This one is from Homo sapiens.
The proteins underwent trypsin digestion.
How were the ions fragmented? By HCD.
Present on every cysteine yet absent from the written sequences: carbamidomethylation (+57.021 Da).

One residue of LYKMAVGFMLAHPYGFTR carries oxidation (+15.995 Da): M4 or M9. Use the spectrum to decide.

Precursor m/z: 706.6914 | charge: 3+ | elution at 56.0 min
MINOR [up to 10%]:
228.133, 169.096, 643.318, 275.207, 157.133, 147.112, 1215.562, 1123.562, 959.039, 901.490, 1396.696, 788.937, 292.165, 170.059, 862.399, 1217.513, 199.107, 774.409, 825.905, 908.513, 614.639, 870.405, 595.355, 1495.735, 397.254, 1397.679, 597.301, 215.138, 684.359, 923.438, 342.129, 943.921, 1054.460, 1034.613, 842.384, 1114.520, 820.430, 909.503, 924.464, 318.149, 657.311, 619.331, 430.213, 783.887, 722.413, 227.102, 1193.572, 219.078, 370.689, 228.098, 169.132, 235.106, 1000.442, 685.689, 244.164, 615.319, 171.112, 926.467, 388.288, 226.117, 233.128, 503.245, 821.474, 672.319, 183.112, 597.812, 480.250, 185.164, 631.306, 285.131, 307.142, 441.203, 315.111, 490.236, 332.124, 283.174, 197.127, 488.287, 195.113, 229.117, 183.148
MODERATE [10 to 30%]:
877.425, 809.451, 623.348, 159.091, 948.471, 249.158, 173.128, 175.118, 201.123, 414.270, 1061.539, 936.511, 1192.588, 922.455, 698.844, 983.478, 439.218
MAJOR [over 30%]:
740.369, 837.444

The position is M4, as in LYKM[Oxidation]AVGFMLAHPYGFTR. Looking at y12++ at 698.844, y10 at 1192.588 and y12 at 1396.696, the match is with M4, not with M9.

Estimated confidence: 99%
Identified fragments:
| m/z | ion |
|---|---|
| 175.118 | y1 |
| 480.250 | y4 |
| 643.318 | y5 |
| 740.369 | y6 |
| 370.689 | y6++ |
| 877.425 | y7 |
| 439.218 | y7++ |
| 948.471 | y8 |
| 1061.539 | y9 |
| 1192.588 | y10 |
| 1396.696 | y12 |
| 698.844 | y12++ |
| 1495.735 | y13 |
| 783.887 | y14++ |
| 614.639 | y16+++ |
| 926.467 | b8 |
| 430.213 | y7-H2O++ |
| 488.287 | b4-CH4SO |
| 249.158 | a2 |
| 228.133 | int(AVG) |
| 318.149 | int(M[Oxidation]AV) |